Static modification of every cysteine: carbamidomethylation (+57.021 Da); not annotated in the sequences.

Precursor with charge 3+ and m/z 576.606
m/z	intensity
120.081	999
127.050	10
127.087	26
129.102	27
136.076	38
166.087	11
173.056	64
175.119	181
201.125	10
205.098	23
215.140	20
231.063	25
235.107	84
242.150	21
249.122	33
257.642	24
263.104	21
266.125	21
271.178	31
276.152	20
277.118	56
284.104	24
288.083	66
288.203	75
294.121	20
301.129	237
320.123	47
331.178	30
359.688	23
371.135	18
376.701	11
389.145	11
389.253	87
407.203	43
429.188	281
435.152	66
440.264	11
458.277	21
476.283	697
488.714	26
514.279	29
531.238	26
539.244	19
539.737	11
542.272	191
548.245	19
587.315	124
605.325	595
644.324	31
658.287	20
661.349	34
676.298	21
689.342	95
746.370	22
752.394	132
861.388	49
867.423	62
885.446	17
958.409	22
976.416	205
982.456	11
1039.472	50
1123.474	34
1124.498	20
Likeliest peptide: YHQLFGDDFESTLR
Confidence: 99%
PTMs: none; Elemental formula: C78H110N20O25; Intensity explained: 90%; Bond coverage: 12 of 13; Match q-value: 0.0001
Peak annotations: 120.081: F immonium, 136.076: Y immonium, 173.056: internal GD, 175.119: y1, 205.098: internal FG, 215.140: internal TL, 231.063: internal DD, 235.107: internal DF-CO, 242.150: internal QL, 249.122: internal FE-CO, 263.104: internal DF, 266.125: internal HQ, 271.178: y2-NH3, 277.118: internal FE, 288.083: internal GDD, 288.203: y2, 301.129: b2, 320.123: internal FGD, 376.701: y6++, 389.253: y3, 429.188: b3, 435.152: internal FGDD, 458.277: y4-H2O, 476.283: y4, 488.714: b8++, 514.279: a4, 542.272: b4, 587.315: y5-H2O, 605.325: y5, 661.349: a5, 689.342: b5, 752.394: y6, 861.388: b7, 867.423: y7, 958.409: b8-H2O, 976.416: b8, 982.456: y8, 1039.472: y9, 1123.474: b9

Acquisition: Sample: Giardia lamblia ATCC 50803. Sample details: material: trophozoite cells; medium: TYI-S-33; strain: WB-C6; genotype: parental, metronidazole sensitive. Enzyme used for proteolysis: trypsin. These are HCD spectra acquired on Q Exactive Plus.